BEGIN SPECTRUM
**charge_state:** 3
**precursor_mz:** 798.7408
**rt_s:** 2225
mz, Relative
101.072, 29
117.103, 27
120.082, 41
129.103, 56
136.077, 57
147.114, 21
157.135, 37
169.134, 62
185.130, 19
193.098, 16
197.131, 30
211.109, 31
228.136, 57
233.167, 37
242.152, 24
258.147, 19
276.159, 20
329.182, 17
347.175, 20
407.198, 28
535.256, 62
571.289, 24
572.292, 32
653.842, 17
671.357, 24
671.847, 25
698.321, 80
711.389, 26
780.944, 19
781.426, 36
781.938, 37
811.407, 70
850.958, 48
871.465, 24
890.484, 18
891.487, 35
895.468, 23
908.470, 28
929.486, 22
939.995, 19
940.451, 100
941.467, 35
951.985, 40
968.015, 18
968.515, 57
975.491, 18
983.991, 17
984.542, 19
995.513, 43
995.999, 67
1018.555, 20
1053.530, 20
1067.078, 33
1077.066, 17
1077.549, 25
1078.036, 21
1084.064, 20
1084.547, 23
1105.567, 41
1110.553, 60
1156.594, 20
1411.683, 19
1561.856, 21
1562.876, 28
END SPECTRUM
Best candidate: VQTVKEWLGDQGLEIYGAMEK
P(correct): 99%
Modifications: none; Mass error: +2.9 ppm; Share of listed intensity explained: 38%; Bond coverage: 15 of 20; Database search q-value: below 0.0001; Protein match: Zinc- or iron-chelating domain containing protein (DEACI_0274, A0A8S0W1P0); Organism: Acididesulfobacillus acetoxydans; Neutral mass: 2393.201 Da; Residues the ladder does not order: V1-Q2, K5-W7, G9-D10, G17-A18
Marked peaks: 101.07 (immonium Q); 129.10 (y1-18); 136.08 (immonium Y); 147.11 (y1); 211.11 (b2-17); 228.14 (b2); 258.15 (y2-18); 276.16 (y2); 329.18 (b3); 407.20 (y3); 535.26 (y5); 698.32 (y6); 811.41 (y7); 871.47 (b7); 940.45 (y8); 983.99 (y17(2+)); 984.54 (b8); 1053.53 (y9); 1110.55 (y10); 1156.59 (b10)

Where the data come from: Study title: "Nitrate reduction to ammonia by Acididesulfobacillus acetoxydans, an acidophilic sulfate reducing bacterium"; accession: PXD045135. Species sampled: Acididesulfobacillus acetoxydans. Recorded for this sample: strain: DSM 29876; material: cells; medium: anoxic basal medium with glycerol and yeast extract; time: mid-exponential phase; treatment: nitrate as electron acceptor (20 mM nitrate). Enzymatic digestion was performed using trypsin. Precursors were fragmented using HCD; instrument: Orbitrap Exploris 480.